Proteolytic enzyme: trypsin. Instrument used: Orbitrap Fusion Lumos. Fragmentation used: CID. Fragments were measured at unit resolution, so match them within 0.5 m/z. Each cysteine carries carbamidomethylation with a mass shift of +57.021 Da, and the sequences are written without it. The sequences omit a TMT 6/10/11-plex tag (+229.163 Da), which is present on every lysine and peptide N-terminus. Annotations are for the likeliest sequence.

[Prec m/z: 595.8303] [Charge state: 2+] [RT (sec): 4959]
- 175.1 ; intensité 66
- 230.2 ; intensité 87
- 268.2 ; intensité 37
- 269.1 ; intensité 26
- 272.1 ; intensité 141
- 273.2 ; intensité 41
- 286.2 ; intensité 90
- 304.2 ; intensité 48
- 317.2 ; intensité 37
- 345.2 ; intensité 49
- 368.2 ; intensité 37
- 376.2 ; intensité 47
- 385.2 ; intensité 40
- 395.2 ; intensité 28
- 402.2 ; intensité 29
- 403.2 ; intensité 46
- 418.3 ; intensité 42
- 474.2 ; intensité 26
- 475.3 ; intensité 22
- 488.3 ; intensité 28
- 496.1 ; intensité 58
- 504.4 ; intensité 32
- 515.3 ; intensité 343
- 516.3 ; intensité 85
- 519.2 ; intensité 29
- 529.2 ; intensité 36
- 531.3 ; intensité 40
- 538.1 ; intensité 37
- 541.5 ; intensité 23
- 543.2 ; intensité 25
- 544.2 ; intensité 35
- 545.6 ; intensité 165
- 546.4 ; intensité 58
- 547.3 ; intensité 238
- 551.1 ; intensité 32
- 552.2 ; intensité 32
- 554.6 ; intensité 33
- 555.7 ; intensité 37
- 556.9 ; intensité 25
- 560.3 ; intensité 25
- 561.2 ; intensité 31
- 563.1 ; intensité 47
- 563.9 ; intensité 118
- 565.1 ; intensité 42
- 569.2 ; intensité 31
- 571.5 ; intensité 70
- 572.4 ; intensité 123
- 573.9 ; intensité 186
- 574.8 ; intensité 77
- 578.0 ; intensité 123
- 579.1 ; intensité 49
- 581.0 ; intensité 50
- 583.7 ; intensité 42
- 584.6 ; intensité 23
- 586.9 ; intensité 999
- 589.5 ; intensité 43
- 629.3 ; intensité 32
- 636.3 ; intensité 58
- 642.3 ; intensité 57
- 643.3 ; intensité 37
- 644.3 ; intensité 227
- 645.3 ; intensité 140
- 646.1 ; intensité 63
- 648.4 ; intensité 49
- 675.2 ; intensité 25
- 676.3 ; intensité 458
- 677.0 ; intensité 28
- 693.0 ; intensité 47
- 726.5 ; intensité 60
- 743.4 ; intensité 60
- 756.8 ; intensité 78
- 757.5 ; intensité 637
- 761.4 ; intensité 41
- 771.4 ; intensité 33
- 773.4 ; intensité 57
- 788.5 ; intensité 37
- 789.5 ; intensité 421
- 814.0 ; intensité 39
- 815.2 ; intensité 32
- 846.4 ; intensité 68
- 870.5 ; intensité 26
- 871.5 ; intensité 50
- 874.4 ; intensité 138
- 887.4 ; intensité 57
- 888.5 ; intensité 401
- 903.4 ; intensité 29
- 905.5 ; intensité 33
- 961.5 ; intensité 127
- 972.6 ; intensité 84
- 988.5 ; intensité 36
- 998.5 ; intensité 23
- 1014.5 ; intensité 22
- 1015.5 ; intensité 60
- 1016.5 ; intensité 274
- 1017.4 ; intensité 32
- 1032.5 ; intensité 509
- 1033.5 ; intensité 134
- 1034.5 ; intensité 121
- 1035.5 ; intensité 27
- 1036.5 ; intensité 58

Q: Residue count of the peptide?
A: Peptide length = 8 residues.

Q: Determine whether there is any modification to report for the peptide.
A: None to report.

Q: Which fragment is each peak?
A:
175.1,y1
402.2,y3
515.3,y4
644.3,y5
773.4,y6
874.4,y7
317.2,b1
418.3,b2
547.3,b3
676.3,b4
789.5,b5
888.5,b6
1016.5,b7
286.2,y2-NH3
385.2,y3-NH3
529.2,b3-H2O
771.4,b5-H2O
870.5,b6-H2O
998.5,b7-H2O
519.2,a3
586.9,p-H2O++
516.3,y4 M+1
1017.4,b7 M+1

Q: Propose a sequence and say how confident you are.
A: STEEIVQR (prob. 99%)

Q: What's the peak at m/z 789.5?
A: The signal at m/z 789.5 corresponds to b5, namely the first 5 residues (STEEI), charge 1+.

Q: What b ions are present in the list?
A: b1, b2, b3, b4, b5, b6 and b7.

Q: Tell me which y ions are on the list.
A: y1, y3, y4, y5, y6 and y7.